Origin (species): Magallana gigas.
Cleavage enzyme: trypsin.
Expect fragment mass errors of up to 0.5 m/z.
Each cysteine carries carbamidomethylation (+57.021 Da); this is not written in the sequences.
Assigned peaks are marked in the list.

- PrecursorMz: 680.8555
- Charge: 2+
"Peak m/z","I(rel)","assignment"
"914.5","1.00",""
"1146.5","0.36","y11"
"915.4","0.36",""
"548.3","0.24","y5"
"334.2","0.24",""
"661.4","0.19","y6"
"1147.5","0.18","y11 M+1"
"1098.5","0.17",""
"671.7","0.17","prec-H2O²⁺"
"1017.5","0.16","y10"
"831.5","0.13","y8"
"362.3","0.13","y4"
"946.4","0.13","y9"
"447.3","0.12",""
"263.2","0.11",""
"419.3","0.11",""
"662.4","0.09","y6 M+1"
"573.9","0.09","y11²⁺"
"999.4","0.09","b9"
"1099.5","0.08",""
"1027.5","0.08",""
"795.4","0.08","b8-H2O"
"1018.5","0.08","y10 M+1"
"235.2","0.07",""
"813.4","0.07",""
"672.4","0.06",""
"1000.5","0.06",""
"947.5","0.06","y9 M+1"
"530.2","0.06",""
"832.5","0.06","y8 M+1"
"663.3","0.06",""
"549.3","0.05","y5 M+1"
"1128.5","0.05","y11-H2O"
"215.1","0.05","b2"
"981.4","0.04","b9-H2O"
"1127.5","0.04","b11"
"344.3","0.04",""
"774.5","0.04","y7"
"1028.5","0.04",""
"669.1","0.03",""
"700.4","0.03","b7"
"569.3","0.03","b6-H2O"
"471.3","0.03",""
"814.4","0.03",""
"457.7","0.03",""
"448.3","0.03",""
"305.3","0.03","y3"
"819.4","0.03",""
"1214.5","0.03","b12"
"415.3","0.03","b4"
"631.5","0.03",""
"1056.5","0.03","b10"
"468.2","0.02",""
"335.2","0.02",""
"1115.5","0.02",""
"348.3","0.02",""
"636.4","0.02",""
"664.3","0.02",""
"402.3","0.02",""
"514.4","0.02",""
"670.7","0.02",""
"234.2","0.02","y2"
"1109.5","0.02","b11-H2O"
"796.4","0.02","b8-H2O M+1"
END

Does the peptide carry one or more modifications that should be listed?
No.

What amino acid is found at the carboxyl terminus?
That is lysine (K).

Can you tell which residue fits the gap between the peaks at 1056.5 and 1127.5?
Gap: 71.0 | Match: alanine (A) | Residue mass: 71.0

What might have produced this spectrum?
TIEADGLLWGASK, 99%

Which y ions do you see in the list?
y2, y3, y4, y5, y6, y7, y8, y9, y10 and y11.

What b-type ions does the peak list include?
b2, b4, b7, b9, b10, b11 and b12.

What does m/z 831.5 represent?
What appears at m/z 831.5 is y8, namely the last 8 residues (GLLWGASK), charge 1+.